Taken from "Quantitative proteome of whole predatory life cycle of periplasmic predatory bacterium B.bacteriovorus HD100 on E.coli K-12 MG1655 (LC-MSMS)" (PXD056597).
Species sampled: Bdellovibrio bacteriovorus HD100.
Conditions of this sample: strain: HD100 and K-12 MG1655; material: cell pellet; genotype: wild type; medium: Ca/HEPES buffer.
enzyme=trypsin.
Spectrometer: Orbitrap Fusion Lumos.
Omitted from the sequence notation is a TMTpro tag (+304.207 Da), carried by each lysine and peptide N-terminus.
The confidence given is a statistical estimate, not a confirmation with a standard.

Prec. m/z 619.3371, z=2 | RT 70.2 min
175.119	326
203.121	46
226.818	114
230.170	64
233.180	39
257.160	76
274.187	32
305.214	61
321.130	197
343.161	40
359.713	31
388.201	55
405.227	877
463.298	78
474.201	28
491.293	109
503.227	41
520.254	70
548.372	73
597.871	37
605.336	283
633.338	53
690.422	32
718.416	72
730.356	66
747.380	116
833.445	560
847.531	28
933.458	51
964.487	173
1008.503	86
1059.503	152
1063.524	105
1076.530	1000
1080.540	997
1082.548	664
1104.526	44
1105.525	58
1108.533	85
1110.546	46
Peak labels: 405.227: y3, 833.445: b4, 175.119: y1, 605.336: b2, 964.487: b5, 747.380: y6, 491.293: b1, 463.298: a1, 257.160: y2-17, 718.416: b3, 520.254: y4, 730.356: y6-17, 305.214: whole tag, 388.201: y3-17, 633.338: y5, 503.227: y4-17, 343.161: internal-NID, 690.422: a3, 274.187: y2, 474.201: internal-NIDM
Ranked matches:
1) WNIDMVR (confident)
Elemental formula: C49[13C]7H89N13[15N]2O14S | Monoisotopic mass: 1236.6610 Da | Precursor error: -1.1 ppm | Explained intensity: 45% | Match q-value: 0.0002 | Protein: Elongation factor G 2 (fusA2, Q6MP77) | Organism: Bdellovibrio bacteriovorus | Neutral mass: 1236.660 Da